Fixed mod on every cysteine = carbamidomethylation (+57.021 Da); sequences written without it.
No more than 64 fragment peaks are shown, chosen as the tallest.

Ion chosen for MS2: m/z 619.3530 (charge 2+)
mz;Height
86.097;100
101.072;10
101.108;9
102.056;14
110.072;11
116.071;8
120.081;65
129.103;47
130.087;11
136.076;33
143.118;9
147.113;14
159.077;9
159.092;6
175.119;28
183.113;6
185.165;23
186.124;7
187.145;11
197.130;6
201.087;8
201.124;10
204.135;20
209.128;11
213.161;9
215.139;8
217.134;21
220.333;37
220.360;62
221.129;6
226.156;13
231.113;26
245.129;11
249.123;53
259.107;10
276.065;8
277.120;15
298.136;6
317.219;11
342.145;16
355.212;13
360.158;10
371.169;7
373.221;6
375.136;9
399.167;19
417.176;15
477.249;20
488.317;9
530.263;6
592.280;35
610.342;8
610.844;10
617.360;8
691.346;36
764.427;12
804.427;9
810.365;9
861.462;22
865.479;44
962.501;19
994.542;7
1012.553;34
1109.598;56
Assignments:
175.119: y(1) +R
488.317: y(4) +LSI
617.360: y(5) +E
764.427: y(6) +F
865.479: y(7) +T
1012.553: y(8) +F
1109.598: y(9) +P
226.156: b(2) +KP
373.221: b(3) +F
994.542: y(8)-H2O
209.128: b(2)-NH3
355.212: b(3)-H2O
101.108: a(1)
610.342: p-H2O^2+
610.844: p-NH3^2+
86.097: immonium L/I
102.056: immonium E
120.081: immonium F
Top hit: KPFTFELSIR (0.99)
Formula: C59H92N14O15 | Precursor error: +3.9 ppm | Share of listed intensity explained: 37% | Backbone bonds with an ion: 7 of 9 | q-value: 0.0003 | Observed mass: 1236.691 Da | Order not shown by the fragments: L7-I9

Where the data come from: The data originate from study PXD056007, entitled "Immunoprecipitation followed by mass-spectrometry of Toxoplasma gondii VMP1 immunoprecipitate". Sample from Toxoplasma gondii RH. Conditions of this sample: strain: RH TIR1; material: tachyzoites grown in human foreskin fibroblasts; genotype: VMP1 auxin-inducible degron, HA-tagged; treatment: no auxin (IAA); time: 48 h post-infection; extract: anti-HA immunoprecipitate. Proteolysis was carried out with trypsin. Instrument used: Q Exactive HF. Fragmentation used: HCD.